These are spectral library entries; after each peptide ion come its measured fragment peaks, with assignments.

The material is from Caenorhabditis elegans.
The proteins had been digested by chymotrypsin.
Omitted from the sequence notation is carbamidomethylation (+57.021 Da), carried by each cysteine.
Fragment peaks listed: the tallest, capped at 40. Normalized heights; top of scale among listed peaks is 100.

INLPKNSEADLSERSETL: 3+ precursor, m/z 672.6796
Peak: 183.149 / 43
Peak: 186.087 / 13
Peak: 187.144 / 21
Peak: 188.071 / 26
Peak: 200.139 / 22 (a2+)
Peak: 211.144 / 44
Peak: 215.139 / 19 (y2-H2O+)
Peak: 226.155 / 19
Peak: 228.134 / 85 (b2+)
Peak: 230.114 / 44
Peak: 233.150 / 56 (y2+)
Peak: 237.124 / 19
Peak: 271.140 / 100
Peak: 285.156 / 18
Peak: 297.120 / 14
Peak: 312.192 / 40
Peak: 339.167 / 25
Peak: 339.203 / 18
Peak: 342.177 / 20
Peak: 356.194 / 30
Peak: 356.230 / 63
Peak: 384.225 / 24 (b7++)
Peak: 410.241 / 19
Peak: 425.277 / 13
Peak: 427.267 / 23
Peak: 438.235 / 21
Peak: 443.287 / 84
Peak: 455.262 / 43
Peak: 556.807 / 14
Peak: 734.369 / 23 (y6+)
Peak: 742.339 / 32
Peak: 821.402 / 87 (y7+)
Peak: 855.423 / 19
Peak: 934.487 / 34 (y8+)
Peak: 1049.517 / 21 (y9+)
Peak: 1082.551 / 17 (b10+)
Peak: 1120.550 / 19 (y10+)
Peak: 1344.750 / 34
Peak: 1450.667 / 14 (y13+)
Peak: 1675.812 / 19 (y15+)
Probability correct: 99%

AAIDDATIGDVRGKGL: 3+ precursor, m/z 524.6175
Peak: 143.082 / 10 (b2+)
Peak: 157.134 / 9
Peak: 173.092 / 3 (internal AT)
Peak: 187.072 / 4 (internal DA)
Peak: 187.144 / 10
Peak: 201.124 / 5 (internal ID-CO)
Peak: 203.067 / 3 (internal DD-CO)
Peak: 229.119 / 8 (internal ID)
Peak: 231.061 / 15 (internal DD)
Peak: 270.109 / 6 (internal DAT-H2O)
Peak: 288.119 / 6 (internal DAT)
Peak: 302.099 / 15 (internal DDA)
Peak: 344.146 / 8 (internal IDD)
Peak: 357.141 / 3
Peak: 367.126 / 4
Peak: 385.136 / 24
Peak: 403.146 / 13 (internal DDAT)
Peak: 415.183 / 3 (internal AIDD)
Peak: 441.294 / 3 (internal VRGK)
Peak: 498.220 / 8
Peak: 530.342 / 4 (y5+)
Peak: 613.342 / 7
Peak: 629.410 / 57 (y6+)
Peak: 688.375 / 3
Peak: 726.426 / 4 (y7-H2O+)
Peak: 734.333 / 3
Peak: 744.437 / 10 (y7+)
Peak: 783.448 / 3 (y8-H2O+)
Peak: 801.458 / 100 (y8+)
Peak: 849.359 / 5
Peak: 914.543 / 54 (y9+)
Peak: 950.407 / 6
Peak: 997.582 / 3 (y10-H2O+)
Peak: 1015.591 / 31 (y10+)
Peak: 1068.617 / 3 (y11-H2O+)
Peak: 1086.628 / 12 (y11+)
Peak: 1201.655 / 11 (y12+)
Peak: 1298.671 / 5 (y13-H2O+)
Peak: 1316.682 / 18 (y13+)
Peak: 1429.768 / 3 (y14+)
Probability correct: 99%

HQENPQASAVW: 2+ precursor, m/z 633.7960
Peak: 129.102 / 16
Peak: 136.076 / 9
Peak: 159.092 / 11 (Imm-W)
Peak: 182.081 / 10
Peak: 187.144 / 11
Peak: 188.071 / 89
Peak: 201.124 / 28
Peak: 205.097 / 53 (y1+)
Peak: 226.119 / 30 (internal PQ)
Peak: 229.119 / 11
Peak: 229.155 / 13
Peak: 233.132 / 25
Peak: 243.109 / 10
Peak: 261.127 / 21
Peak: 266.125 / 17 (b2+)
Peak: 304.166 / 21 (y2+)
Peak: 318.149 / 20
Peak: 349.151 / 8
Peak: 366.178 / 11
Peak: 387.203 / 10
Peak: 389.186 / 10
Peak: 405.213 / 20
Peak: 509.211 / 100 (b4+)
Peak: 606.264 / 28 (b5+)
Peak: 617.341 / 12
Peak: 623.291 / 63
Peak: 638.326 / 16
Peak: 717.296 / 22 (b6-NH3+)
Peak: 734.323 / 79 (b6+)
Peak: 794.415 / 16
Peak: 805.360 / 48 (b7+)
Peak: 840.328 / 19
Peak: 857.355 / 23
Peak: 874.381 / 61 (b8-H2O+)
Peak: 892.391 / 17 (b8+)
Peak: 923.477 / 9
Peak: 935.432 / 9 (a9+)
Peak: 945.417 / 20 (b9-H2O+)
Peak: 963.427 / 50 (b9+)
Peak: 1062.498 / 13 (b10+)
Probability correct: 99%

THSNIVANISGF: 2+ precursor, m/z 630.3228
Peak: 120.080 / 44 (Imm-F)
Peak: 129.102 / 7
Peak: 145.061 / 13 (internal SG)
Peak: 166.086 / 91 (y1+)
Peak: 177.102 / 20
Peak: 186.087 / 19 (internal AN)
Peak: 195.088 / 6
Peak: 200.140 / 13 (internal NI-CO)
Peak: 202.083 / 6 (internal SN)
Peak: 205.098 / 6 (y2-H2O+)
Peak: 222.087 / 6
Peak: 223.108 / 54 (y2+)
Peak: 228.134 / 11 (internal NI)
Peak: 239.114 / 37 (b2+)
Peak: 263.140 / 6
Peak: 285.156 / 6 (internal VAN)
Peak: 297.156 / 6 (internal SNI-H2O)
Peak: 310.140 / 24 (y3+)
Peak: 315.167 / 15 (internal SNI)
Peak: 326.146 / 8 (b3+)
Peak: 326.675 / 9 (b6++)
Peak: 422.179 / 13 (b4-H2O+)
Peak: 440.189 / 24 (b4+)
Peak: 475.756 / 6 (b9++)
Peak: 525.278 / 24 (a5+)
Peak: 535.263 / 10 (b5-H2O+)
Peak: 539.258 / 6
Peak: 553.274 / 88 (b5+)
Peak: 634.331 / 13 (b6-H2O+)
Peak: 652.341 / 60 (b6+)
Peak: 705.367 / 12 (b7-H2O+)
Peak: 723.379 / 67 (b7+)
Peak: 792.400 / 12
Peak: 809.425 / 8 (a8+)
Peak: 819.410 / 12 (b8-H2O+)
Peak: 837.420 / 100 (b8+)
Peak: 866.509 / 8
Peak: 922.504 / 6
Peak: 932.491 / 6 (b9-H2O+)
Peak: 950.505 / 16 (b9+)
Probability correct: 99%

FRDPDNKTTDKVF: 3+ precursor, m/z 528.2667
Peak: 136.076 / 11
Peak: 166.087 / 42 (y1+)
Peak: 182.081 / 35
Peak: 191.118 / 10
Peak: 209.092 / 14
Peak: 219.113 / 15
Peak: 226.119 / 39
Peak: 244.130 / 22
Peak: 276.135 / 50
Peak: 287.151 / 21 (b2-NH3+)
Peak: 302.085 / 11
Peak: 304.177 / 15 (b2+)
Peak: 306.157 / 19
Peak: 319.112 / 68
Peak: 319.177 / 15
Peak: 324.146 / 12
Peak: 324.167 / 41
Peak: 342.156 / 60
Peak: 345.177 / 8 (internal TDK)
Peak: 347.172 / 9
Peak: 347.219 / 17
Peak: 402.178 / 9 (b3-NH3+)
Peak: 444.246 / 16 (internal TDKV)
Peak: 446.225 / 13 (internal KTTD)
Peak: 482.175 / 10
Peak: 545.294 / 30
Peak: 559.299 / 11
Peak: 631.285 / 100 (b5+)
Peak: 710.369 / 12 (y6+)
Peak: 728.301 / 10 (b6-NH3+)
Peak: 745.327 / 31 (b6+)
Peak: 762.353 / 15
Peak: 837.402 / 86
Peak: 855.418 / 8 (b7-H2O+)
Peak: 873.422 / 18 (b7+)
Peak: 912.434 / 13
Peak: 974.471 / 10 (b8+)
Peak: 1190.545 / 26 (b10+)
Peak: 1318.640 / 23 (b11+)
Peak: 1399.700 / 12 (b12-H2O+)
Probability correct: 99%

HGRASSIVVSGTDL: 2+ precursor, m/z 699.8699
Peak: 129.102 / 7
Peak: 132.102 / 3 (y1+)
Peak: 136.076 / 4
Peak: 145.061 / 3 (internal SG)
Peak: 187.107 / 4 (internal VS)
Peak: 189.087 / 3 (internal TD-CO)
Peak: 199.071 / 5 (internal TD-H2O)
Peak: 201.123 / 6 (internal SI)
Peak: 217.082 / 14 (internal TD)
Peak: 228.098 / 4 (internal ASS-H2O)
Peak: 244.129 / 11 (internal VSG)
Peak: 246.108 / 5 (internal ASS)
Peak: 247.129 / 15 (y2+)
Peak: 256.093 / 7 (internal GTD-H2O)
Peak: 274.103 / 3 (internal GTD)
Peak: 343.125 / 5
Peak: 343.161 / 6
Peak: 348.177 / 3 (y3+)
Peak: 361.135 / 9 (internal SGTD)
Peak: 387.188 / 4 (y4-H2O+)
Peak: 460.203 / 3
Peak: 474.220 / 6 (y5-H2O+)
Peak: 492.230 / 3 (y5+)
Peak: 596.290 / 4 (b6+)
Peak: 625.319 / 3 (b13-H2O++)
Peak: 634.322 / 4 (b13++)
Peak: 681.380 / 24 (a7+)
Peak: 709.375 / 52 (b7+)
Peak: 780.448 / 34 (a8+)
Peak: 808.443 / 100 (b8+)
Peak: 879.517 / 30 (a9+)
Peak: 907.512 / 44 (b9+)
Peak: 966.548 / 6 (a10+)
Peak: 976.532 / 13 (b10-H2O+)
Peak: 994.544 / 12 (b10+)
Peak: 1023.570 / 4 (a11+)
Peak: 1033.554 / 3 (b11-H2O+)
Peak: 1051.566 / 11 (b11+)
Peak: 1134.599 / 3 (b12-H2O+)
Peak: 1267.640 / 5 (b13+)
Probability correct: 99%